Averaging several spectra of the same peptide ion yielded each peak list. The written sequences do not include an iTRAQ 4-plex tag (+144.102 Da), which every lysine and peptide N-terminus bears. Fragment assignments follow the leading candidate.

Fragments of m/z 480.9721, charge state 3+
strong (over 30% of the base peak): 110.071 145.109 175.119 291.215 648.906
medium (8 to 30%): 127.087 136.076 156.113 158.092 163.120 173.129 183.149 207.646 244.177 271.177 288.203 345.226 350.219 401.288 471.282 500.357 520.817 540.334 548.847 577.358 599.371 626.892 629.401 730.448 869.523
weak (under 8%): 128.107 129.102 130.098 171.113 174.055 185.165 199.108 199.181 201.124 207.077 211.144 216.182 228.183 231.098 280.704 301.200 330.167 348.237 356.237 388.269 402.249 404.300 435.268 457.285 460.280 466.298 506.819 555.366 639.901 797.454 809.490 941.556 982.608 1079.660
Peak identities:
145.109 cleaved tag
158.092 y1-NH3
171.113 internal TP-CO
175.119 y1
183.149 internal PI-CO
199.108 internal TP
211.144 internal PI
216.182 a1
231.098 internal TE
244.177 b1
271.177 y2-NH3
288.203 y2
330.167 internal TEV
345.226 b2
356.237 b5^2
401.288 y3
435.268 y7-NH3^2
471.282 b7^2
500.357 y4
520.817 b8^2
540.334 y9-NH3^2
548.847 y9^2
555.366 b4
577.358 b9^2
599.371 y10^2
629.401 y5
730.448 y6
869.523 y7-NH3
941.556 b7
982.608 y8-NH3
1079.660 y9-NH3
Shortlist:
  VTPIRTEVIIR | 99%
Modified residues: only the fixed ones
Chemical formula: C62[13C]3H117N18[15N]O17
Calculated monoisotopic mass: 1439.8946 Da
Cleavages seen: 9 of 10
Residues the ladder does not order: P3-I4

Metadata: The sample material stems from Plasmodium falciparum. Fragmentation = HCD.